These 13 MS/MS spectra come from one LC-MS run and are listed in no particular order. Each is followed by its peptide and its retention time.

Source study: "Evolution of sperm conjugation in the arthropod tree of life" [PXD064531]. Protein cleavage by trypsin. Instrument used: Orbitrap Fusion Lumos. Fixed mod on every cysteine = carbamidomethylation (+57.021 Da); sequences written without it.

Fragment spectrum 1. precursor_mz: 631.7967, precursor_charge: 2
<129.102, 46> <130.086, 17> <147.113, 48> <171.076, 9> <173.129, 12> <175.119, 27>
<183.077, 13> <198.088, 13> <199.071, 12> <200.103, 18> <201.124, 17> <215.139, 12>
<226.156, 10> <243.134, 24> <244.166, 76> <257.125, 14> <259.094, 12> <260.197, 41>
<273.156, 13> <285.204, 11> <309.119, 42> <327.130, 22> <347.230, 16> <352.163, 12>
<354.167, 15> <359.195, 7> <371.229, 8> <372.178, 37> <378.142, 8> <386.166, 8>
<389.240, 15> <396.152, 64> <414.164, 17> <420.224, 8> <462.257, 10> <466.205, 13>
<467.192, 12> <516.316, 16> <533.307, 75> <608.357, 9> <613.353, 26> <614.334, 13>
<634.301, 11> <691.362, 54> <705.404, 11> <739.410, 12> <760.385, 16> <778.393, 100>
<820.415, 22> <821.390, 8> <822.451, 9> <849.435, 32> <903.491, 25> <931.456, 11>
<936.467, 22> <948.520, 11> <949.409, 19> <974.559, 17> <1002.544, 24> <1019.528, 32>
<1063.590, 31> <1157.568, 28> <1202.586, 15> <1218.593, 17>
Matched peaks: 147.113 is y1; 260.197 is y2; 347.230 is y3; 462.257 is y4; 691.362 is y7; 778.393 is y8; 849.435 is y9; 936.467 is y10; 199.071 is b2; 327.130 is b3; 414.164 is b4; 129.102 is y1-H2O; 130.086 is y1-NH3; 760.385 is y8-H2O; 309.119 is b3-H2O; 396.152 is b4-H2O; 467.192 is b5-H2O; 171.076 is a2; 386.166 is a4
Peptide candidates:
1. (pyro)-QSQSASGTADSLK - 99%
Probable co-eluting peptide: AQGALLNHVDPK [z=2] - 200.103 is b2; 244.166 is y2; 257.125 is b3; 359.195 is y3; 822.451 is y7; 1019.528 is b10; 1063.590 is y10
Elution time: 43.9 minutes

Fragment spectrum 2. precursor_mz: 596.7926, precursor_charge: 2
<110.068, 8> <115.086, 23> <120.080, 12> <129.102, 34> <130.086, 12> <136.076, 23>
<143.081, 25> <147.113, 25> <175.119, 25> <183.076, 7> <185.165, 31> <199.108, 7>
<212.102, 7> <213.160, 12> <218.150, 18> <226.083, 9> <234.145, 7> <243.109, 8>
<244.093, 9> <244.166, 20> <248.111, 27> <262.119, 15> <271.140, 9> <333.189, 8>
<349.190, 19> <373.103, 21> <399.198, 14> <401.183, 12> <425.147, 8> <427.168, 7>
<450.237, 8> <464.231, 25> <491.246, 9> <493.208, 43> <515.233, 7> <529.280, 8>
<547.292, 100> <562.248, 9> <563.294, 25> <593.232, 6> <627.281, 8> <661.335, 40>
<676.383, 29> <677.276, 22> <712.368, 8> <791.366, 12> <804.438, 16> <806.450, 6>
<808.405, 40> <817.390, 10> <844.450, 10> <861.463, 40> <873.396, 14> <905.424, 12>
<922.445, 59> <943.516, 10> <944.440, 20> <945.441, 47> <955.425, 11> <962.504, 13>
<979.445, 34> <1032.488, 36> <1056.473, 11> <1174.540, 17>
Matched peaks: 147.113 is y1; 218.150 is y2; 349.190 is y3; 450.237 is y4; 547.292 is y5; 661.335 is y6; 808.405 is y7; 922.445 is y8; 143.081 is b2; 271.140 is b3; 129.102 is y1-H2O; 130.086 is y1-NH3; 529.280 is y5-H2O; 905.424 is y8-NH3; 1032.488 is y9-H2O; 115.086 is a2; 401.183 is internal PTMA; 120.080 is F immonium
Peptide candidates:
1. AAQNFNPTMAK - 99%
Elution time: 45.8 minutes

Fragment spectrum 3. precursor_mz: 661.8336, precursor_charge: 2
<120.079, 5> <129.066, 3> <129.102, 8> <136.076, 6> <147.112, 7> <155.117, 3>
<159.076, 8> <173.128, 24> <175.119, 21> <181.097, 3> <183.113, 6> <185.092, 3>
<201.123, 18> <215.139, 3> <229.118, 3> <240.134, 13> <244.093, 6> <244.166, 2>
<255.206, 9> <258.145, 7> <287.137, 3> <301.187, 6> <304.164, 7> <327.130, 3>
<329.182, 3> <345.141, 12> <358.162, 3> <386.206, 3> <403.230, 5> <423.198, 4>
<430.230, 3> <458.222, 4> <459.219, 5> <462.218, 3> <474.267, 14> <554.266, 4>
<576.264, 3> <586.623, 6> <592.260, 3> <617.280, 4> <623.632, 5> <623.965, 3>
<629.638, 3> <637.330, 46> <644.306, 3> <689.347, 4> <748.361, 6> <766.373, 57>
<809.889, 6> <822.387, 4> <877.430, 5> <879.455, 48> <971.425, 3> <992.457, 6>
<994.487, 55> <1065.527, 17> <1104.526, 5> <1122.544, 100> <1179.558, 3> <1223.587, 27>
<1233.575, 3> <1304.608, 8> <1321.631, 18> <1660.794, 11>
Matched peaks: 175.119 is y1; 304.164 is y2; 403.230 is y3; 474.267 is y4; 637.330 is y5; 766.373 is y6; 879.455 is y7; 994.487 is y8; 1065.527 is y9; 1122.544 is y10; 1223.587 is y11; 201.123 is b2; 258.145 is b3; 329.182 is b4; 287.137 is y2-NH3; 386.206 is y3-NH3; 748.361 is y6-H2O; 1104.526 is y10-H2O; 183.113 is b2-H2O; 240.134 is b3-H2O; 173.128 is a2; 301.187 is a4; 129.066 is internal GA; 159.076 is internal TG; 229.118 is internal DL; 244.093 is internal GAD; 345.141 is internal TGAD; 358.162 is internal DLE; 136.076 is Y immonium
Peptide candidates:
1. VTGADLEYAVER - 99%
Elution time: 66.1 minutes

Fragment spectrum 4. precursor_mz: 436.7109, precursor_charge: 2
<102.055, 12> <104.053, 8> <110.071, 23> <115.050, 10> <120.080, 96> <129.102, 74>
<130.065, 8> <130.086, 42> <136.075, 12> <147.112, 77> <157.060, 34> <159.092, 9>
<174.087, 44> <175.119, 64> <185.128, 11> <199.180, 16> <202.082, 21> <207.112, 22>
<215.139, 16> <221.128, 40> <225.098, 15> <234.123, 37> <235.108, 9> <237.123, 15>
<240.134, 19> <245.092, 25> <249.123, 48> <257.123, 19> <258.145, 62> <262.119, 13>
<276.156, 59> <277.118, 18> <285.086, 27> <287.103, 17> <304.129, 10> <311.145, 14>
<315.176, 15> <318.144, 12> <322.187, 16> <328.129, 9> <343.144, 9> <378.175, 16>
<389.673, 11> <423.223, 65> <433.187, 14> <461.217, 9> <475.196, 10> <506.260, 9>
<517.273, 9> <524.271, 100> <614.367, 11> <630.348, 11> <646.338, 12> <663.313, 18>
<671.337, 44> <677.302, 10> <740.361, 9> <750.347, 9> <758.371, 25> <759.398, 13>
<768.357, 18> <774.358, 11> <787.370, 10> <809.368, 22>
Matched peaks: 147.112 is y1; 276.156 is y2; 423.223 is y3; 524.271 is y4; 671.337 is y5; 758.371 is y6; 202.082 is b2; 129.102 is y1-H2O; 130.086 is y1-NH3; 258.145 is y2-H2O; 506.260 is y4-H2O; 740.361 is y6-H2O; 174.087 is a2; 207.112 is internal SF-CO; 221.128 is internal FT-CO; 235.108 is internal SF; 249.123 is internal FT; 277.118 is internal FE; 102.055 is E immonium; 120.080 is F immonium
Peptide candidates:
1. NSFTFEK - 99%
Elution time: 49.2 minutes

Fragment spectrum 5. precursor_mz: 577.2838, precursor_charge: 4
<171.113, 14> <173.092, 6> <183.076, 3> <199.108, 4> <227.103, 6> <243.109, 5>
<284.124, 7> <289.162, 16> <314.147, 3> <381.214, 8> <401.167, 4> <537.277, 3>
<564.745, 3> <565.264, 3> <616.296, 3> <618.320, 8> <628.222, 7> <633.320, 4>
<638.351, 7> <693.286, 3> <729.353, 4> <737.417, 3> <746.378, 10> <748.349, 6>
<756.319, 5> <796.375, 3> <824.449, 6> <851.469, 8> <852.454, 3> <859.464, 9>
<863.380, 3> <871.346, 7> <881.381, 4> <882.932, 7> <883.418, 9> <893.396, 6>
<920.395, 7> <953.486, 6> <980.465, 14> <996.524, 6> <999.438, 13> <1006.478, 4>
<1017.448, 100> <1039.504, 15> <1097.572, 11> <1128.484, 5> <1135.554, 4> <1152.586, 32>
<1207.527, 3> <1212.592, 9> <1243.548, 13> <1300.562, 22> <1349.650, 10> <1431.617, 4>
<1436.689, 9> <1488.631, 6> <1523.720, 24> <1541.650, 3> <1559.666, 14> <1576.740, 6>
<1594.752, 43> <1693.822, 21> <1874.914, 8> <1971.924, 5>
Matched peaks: 289.162 is y2; 618.320 is y5; 746.378 is y6; 859.464 is y7; 996.524 is y8; 1097.572 is y9; 1212.592 is y10; 1349.650 is y11; 1436.689 is y12; 1523.720 is y13; 1594.752 is y14; 1693.822 is y15; 882.932 is y16++; 729.353 is y6-NH3; 1576.740 is y14-H2O; 1874.914 is y17-H2O; 183.076 is b2-H2O; 173.092 is a2; 314.147 is internal NQA
Peptide candidates:
1. EAVNQAVASSHDTHLQTIDNR - 99%
Probable co-eluting peptide: SNESVGSLAYK [z=2] - 381.214 is y3; 638.351 is y6; 737.417 is y7; 824.449 is y8
Elution time: 47.6 minutes

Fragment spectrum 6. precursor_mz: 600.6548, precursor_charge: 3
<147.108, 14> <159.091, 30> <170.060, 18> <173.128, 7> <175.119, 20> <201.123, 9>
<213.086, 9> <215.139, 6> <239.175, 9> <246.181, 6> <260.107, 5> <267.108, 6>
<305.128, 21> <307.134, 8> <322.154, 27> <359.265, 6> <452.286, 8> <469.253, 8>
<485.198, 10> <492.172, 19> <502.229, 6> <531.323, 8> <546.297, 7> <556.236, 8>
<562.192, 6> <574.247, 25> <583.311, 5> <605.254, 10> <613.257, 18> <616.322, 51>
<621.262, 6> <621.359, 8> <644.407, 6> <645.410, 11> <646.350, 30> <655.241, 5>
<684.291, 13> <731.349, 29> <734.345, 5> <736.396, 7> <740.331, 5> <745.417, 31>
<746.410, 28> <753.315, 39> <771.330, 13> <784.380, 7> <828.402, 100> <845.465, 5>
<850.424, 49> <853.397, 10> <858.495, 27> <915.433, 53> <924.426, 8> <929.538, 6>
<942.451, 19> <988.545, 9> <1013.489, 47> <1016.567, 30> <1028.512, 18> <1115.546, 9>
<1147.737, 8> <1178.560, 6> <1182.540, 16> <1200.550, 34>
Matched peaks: 175.119 is y1; 531.323 is y4; 646.350 is y5; 745.417 is y6; 858.495 is y7; 929.538 is y8; 1016.567 is y9; 574.247 is b5; 784.380 is b7; 942.451 is b9; 556.236 is b5-H2O; 853.397 is b8-H2O
Peptide candidates:
1. KQDDSPISALVDDLKR - 99%
Probable co-eluting peptide: WYNDFDIVK [z=2] - 246.181 is y2; 359.265 is y3; 621.359 is y5; 850.424 is y7; 1013.489 is y8
Elution time: 83.4 minutes

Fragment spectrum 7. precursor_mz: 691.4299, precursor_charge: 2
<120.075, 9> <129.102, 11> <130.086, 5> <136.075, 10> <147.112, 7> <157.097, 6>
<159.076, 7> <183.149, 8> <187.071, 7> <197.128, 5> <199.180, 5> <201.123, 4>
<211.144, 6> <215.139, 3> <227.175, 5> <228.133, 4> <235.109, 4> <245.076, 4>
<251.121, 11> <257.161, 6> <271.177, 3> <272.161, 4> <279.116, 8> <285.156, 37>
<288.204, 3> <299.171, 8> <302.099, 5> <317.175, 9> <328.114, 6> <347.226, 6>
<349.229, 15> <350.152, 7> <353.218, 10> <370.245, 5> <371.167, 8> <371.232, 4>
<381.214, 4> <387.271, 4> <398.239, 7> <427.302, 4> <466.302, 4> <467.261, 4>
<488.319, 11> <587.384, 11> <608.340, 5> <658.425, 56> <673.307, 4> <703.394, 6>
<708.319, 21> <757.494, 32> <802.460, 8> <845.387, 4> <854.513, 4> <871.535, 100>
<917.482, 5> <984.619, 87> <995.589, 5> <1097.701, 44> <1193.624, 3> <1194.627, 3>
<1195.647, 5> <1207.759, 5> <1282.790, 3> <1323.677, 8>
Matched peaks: 288.204 is y2; 387.271 is y3; 488.319 is y4; 587.384 is y5; 658.425 is y6; 757.494 is y7; 871.535 is y8; 984.619 is y9; 1097.701 is y10; 1282.790 is y12; 157.097 is b2; 285.156 is b3; 398.239 is b4; 995.589 is b10; 271.177 is y2-NH3; 370.245 is y3-NH3; 854.513 is y8-NH3; 381.214 is b4-NH3; 608.340 is b6-NH3; 129.102 is a2; 257.161 is a3; 199.180 is internal LL-CO; 201.123 is internal VT; 227.175 is internal LL; 228.133 is internal LN; 272.161 is internal AVT; 299.171 is internal GQL; 371.232 is internal VAVT
Peptide candidates:
1. VGQLLNVAVTVIR - 99%
Elution time: 92.6 minutes

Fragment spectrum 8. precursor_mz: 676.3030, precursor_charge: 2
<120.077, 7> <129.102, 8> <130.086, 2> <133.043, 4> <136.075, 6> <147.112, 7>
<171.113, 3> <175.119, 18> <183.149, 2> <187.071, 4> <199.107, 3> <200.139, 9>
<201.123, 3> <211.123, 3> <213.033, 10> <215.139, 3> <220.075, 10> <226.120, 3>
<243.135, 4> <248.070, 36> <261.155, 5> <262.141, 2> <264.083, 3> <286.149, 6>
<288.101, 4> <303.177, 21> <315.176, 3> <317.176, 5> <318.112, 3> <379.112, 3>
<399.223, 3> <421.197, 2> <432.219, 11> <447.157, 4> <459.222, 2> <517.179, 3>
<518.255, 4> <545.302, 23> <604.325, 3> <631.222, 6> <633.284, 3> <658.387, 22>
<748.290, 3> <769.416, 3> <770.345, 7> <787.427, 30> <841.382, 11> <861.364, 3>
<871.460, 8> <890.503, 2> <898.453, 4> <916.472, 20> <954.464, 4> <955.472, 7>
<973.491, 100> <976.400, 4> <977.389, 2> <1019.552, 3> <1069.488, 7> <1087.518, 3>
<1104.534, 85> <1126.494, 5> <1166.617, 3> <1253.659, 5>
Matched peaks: 175.119 is y1; 303.177 is y2; 432.219 is y3; 545.302 is y4; 658.387 is y5; 787.427 is y6; 916.472 is y7; 973.491 is y8; 1104.534 is y9; 248.070 is b2; 379.112 is b3; 286.149 is y2-NH3; 769.416 is y6-H2O; 898.453 is y7-H2O; 220.075 is a2; 187.071 is internal GE; 215.139 is internal EI-CO; 243.135 is internal EI; 318.112 is internal MGE; 133.043 is C(cam) immonium
Peptide candidates:
1. SCMGEEILEQR - 99%
Elution time: 63.4 minutes

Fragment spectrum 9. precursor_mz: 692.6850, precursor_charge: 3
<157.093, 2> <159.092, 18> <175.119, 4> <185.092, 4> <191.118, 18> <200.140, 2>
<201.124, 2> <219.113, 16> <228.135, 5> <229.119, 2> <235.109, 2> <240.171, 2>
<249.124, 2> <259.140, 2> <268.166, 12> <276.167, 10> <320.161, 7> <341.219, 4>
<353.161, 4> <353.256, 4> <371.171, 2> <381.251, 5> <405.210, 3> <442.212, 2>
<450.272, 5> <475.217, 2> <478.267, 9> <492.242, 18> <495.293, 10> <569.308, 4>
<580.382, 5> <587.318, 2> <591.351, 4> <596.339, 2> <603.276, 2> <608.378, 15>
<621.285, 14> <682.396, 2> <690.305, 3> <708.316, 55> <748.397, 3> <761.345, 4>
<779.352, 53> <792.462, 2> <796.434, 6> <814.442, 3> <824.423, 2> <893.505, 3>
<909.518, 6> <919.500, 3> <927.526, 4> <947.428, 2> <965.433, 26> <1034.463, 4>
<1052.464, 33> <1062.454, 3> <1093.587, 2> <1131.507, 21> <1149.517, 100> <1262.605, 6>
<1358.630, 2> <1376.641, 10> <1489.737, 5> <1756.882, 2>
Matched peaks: 175.119 is y1; 276.167 is y2; 405.210 is y3; 492.242 is y4; 621.285 is y5; 708.316 is y6; 779.352 is y7; 965.433 is y8; 1052.464 is y9; 1149.517 is y10; 1262.605 is y11; 1376.641 is y12; 1489.737 is y13; 1756.882 is y16; 219.113 is b2; 320.161 is b3; 587.318 is b6; 814.442 is b8; 927.526 is b9; 259.140 is y2-NH3; 475.217 is y4-NH3; 603.276 is y5-H2O; 690.305 is y6-H2O; 761.345 is y7-H2O; 947.428 is y8-H2O; 1034.463 is y9-H2O; 1131.507 is y10-H2O; 1358.630 is y12-H2O; 569.308 is b6-H2O; 682.396 is b7-H2O; 796.434 is b8-H2O; 909.518 is b9-H2O; 191.118 is a2; 185.092 is internal PS; 200.140 is internal LN-CO; 228.135 is internal LN; 249.124 is internal FT; 268.166 is internal PGL; 341.219 is internal LLN; 353.161 is internal PSW-H2O; 371.171 is internal PSW; 381.251 is internal PGLL; 442.212 is internal PSWA; 495.293 is internal PGLLN; 608.378 is internal PGLLNL; 159.092 is W immonium
Peptide candidates:
1. AFTPGLLNLPSWASESETR - 99%
Elution time: 103.9 minutes

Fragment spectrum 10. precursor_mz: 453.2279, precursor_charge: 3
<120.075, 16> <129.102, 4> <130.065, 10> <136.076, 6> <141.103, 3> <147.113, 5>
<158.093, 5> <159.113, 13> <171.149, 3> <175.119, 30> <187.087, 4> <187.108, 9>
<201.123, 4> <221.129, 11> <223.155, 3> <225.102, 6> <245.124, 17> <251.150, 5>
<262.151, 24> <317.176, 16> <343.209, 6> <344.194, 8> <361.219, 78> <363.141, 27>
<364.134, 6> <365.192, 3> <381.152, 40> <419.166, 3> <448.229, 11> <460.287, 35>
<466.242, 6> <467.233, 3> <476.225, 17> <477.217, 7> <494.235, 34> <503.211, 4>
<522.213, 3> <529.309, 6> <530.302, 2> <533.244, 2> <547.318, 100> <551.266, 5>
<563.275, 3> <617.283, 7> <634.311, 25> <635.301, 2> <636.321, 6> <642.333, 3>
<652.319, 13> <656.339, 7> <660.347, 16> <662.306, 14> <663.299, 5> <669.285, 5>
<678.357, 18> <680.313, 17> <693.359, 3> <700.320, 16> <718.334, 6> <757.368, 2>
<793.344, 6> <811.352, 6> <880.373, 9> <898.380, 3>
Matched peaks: 175.119 is y1; 262.151 is y2; 361.219 is y3; 460.287 is y4; 547.318 is y5; 678.357 is y6; 381.152 is b3; 494.235 is b4; 680.313 is b5; 811.352 is b6; 898.380 is b7; 158.093 is y1-NH3; 245.124 is y2-NH3; 343.209 is y3-H2O; 344.194 is y3-NH3; 529.309 is y5-H2O; 660.347 is y6-H2O; 363.141 is b3-H2O; 476.225 is b4-H2O; 662.306 is b5-H2O; 793.344 is b6-H2O; 880.373 is b7-H2O; 466.242 is a4; 652.319 is a5; 159.113 is internal SV-CO; 187.108 is internal SV; 223.155 is internal HL-CO; 251.150 is internal HL; 365.192 is internal NHL
Peptide candidates:
1. ENHLWMSVVSR - 99%
Elution time: 70.2 minutes

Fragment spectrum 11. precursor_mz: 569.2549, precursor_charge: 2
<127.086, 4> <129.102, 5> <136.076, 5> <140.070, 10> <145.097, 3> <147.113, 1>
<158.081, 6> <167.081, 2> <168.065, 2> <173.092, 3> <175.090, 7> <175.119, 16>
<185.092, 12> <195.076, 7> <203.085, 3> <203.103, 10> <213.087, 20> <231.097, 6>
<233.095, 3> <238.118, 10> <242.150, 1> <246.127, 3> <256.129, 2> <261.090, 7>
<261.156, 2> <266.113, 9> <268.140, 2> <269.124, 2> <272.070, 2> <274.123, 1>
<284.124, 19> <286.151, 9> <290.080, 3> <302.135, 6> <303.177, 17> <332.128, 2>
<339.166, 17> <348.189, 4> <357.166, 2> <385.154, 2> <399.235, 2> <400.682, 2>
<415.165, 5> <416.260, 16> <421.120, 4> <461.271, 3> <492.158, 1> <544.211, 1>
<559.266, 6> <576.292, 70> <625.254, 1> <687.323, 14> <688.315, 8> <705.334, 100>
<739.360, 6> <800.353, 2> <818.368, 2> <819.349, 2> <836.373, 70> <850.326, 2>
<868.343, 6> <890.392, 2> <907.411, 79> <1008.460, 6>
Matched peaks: 175.119 is y1; 303.177 is y2; 416.260 is y3; 576.292 is y4; 705.334 is y5; 836.373 is y6; 907.411 is y7; 1008.460 is y8; 231.097 is b2; 302.135 is b3; 286.151 is y2-NH3; 399.235 is y3-NH3; 559.266 is y4-NH3; 687.323 is y5-H2O; 818.368 is y6-H2O; 819.349 is y6-NH3; 890.392 is y7-NH3; 213.087 is b2-H2O; 284.124 is b3-H2O; 415.165 is b4-H2O; 544.211 is b5-H2O; 203.103 is a2; 145.097 is internal TA-CO; 173.092 is internal TA; 175.090 is internal AM-CO; 203.085 is internal AM; 233.095 is internal ME-CO; 242.150 is internal IQ; 246.127 is internal CI-CO; 261.090 is internal ME; 272.070 is internal EC-H2O; 274.123 is internal CI; 290.080 is internal EC; 332.128 is internal AME; 421.120 is internal MEC; 492.158 is internal AMEC
Peptide candidates:
1. ETAMECIQR - 99%
Probable co-eluting peptide: GEHTEAEGGVYDISNK [z=3] - 147.113 is y1; 261.156 is y2; 348.189 is y3; 461.271 is y4; 625.254 is b6; 739.360 is y6; 868.343 is b9
Elution time: 43.9 minutes

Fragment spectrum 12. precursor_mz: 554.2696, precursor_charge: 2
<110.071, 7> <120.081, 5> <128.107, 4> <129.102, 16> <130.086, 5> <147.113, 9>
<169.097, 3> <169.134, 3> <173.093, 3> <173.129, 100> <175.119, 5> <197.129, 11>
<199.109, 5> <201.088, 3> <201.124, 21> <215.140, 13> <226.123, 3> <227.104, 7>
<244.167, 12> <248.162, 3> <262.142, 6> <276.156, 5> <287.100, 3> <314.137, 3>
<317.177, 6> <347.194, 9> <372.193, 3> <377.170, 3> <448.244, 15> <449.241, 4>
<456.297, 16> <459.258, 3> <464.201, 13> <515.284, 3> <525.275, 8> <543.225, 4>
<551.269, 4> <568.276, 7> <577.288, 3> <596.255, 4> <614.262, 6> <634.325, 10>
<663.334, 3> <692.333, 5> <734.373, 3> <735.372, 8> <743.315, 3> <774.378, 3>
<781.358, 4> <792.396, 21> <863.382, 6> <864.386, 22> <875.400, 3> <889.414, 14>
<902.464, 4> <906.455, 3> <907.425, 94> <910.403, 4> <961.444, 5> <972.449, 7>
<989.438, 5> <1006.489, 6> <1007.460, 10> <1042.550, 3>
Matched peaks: 147.113 is y1; 276.156 is y2; 347.194 is y3; 448.244 is y4; 634.325 is y5; 735.372 is y6; 792.396 is y7; 907.425 is y8; 1006.489 is y9; 201.124 is b2; 961.444 is b9; 129.102 is y1-H2O; 130.086 is y1-NH3; 774.378 is y7-H2O; 889.414 is y8-H2O; 173.129 is a2; 173.093 is internal TA; 201.088 is internal AE
Peptide candidates:
1. TVDGTWTAEK - 99%
Probable co-eluting peptide: ELGDNISDDK [z=2] - 262.142 is y2; 377.170 is y3; 464.201 is y4; 577.288 is y5; 863.382 is y8
Elution time: 44.4 minutes

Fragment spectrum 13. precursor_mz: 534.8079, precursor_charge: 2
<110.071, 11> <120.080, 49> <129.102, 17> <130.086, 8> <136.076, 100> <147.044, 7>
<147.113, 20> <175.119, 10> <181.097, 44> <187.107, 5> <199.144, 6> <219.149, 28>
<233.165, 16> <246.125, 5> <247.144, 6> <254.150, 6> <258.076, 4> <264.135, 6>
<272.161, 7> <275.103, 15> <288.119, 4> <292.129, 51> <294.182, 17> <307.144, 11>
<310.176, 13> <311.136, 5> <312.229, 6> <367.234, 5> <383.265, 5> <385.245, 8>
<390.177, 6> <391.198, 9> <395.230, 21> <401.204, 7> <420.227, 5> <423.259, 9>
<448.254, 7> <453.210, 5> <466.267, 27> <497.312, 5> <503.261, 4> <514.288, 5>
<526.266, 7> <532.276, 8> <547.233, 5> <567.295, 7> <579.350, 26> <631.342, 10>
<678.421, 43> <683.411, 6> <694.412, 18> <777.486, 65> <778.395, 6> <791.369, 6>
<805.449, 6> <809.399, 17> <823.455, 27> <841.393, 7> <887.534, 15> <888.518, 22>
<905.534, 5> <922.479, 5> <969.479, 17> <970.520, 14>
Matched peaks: 147.113 is y1; 294.182 is y2; 395.230 is y3; 466.267 is y4; 579.350 is y5; 678.421 is y6; 777.486 is y7; 292.129 is b2; 391.198 is b3; 129.102 is y1-H2O; 130.086 is y1-NH3; 448.254 is y4-H2O; 887.534 is y8-H2O; 888.518 is y8-NH3; 275.103 is b2-NH3; 264.135 is a2; 199.144 is internal VV; 312.229 is internal VVI; 383.265 is internal VVIA; 385.245 is internal VIAT; 120.080 is F immonium; 136.076 is Y immonium
Peptide candidates:
1. YQVVIATFK - 99%
Probable co-eluting peptide: VFESALLYK [z=2] - 247.144 is b2; 310.176 is y2; 423.259 is y3; 694.412 is y6; 823.455 is y7; 970.520 is y8
Elution time: 72.5 minutes